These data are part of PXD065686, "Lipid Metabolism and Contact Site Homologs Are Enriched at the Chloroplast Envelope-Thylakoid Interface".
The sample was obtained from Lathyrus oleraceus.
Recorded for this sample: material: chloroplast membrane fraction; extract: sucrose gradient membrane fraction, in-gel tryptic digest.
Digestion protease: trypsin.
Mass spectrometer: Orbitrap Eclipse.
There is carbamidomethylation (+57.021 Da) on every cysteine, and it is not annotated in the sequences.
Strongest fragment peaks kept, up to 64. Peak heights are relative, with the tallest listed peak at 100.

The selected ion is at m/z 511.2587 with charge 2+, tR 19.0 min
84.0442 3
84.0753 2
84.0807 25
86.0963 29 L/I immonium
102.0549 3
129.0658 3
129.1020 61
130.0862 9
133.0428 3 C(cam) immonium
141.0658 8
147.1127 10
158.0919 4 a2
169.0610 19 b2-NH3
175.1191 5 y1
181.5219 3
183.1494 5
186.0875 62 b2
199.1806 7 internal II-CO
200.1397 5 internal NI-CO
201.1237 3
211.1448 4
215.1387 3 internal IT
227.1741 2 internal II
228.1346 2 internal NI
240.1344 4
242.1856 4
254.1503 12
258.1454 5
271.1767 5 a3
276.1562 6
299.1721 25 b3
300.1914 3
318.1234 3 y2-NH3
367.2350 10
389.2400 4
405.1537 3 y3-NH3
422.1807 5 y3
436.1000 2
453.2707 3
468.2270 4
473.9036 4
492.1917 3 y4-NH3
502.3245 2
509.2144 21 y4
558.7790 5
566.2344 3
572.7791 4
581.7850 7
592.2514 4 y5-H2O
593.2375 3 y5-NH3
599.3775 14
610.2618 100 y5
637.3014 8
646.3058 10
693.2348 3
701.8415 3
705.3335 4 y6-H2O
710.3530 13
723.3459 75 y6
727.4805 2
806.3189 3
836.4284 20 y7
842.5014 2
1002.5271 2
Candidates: {"ANIITSSCR": "99%"}
Mass error: +0.6 ppm
Explained intensity: 59%
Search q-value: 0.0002
Protein: Zinc protease PQQL-like (KIW84_070554, A0A9D4VG01)
Protein positions: 349-357
Measured neutral mass: 1020.503 Da
Residues whose order the peaks leave open: A1-N2, S7-C8
Another precursor seems to contribute: LKECCDKPLLEK (3+), giving y1 147.1127, b2 242.1856, y2 276.1562, y3 389.2400, y4 502.3245, y5 599.3775, b6 806.3189, y7 842.5014, y8 1002.5271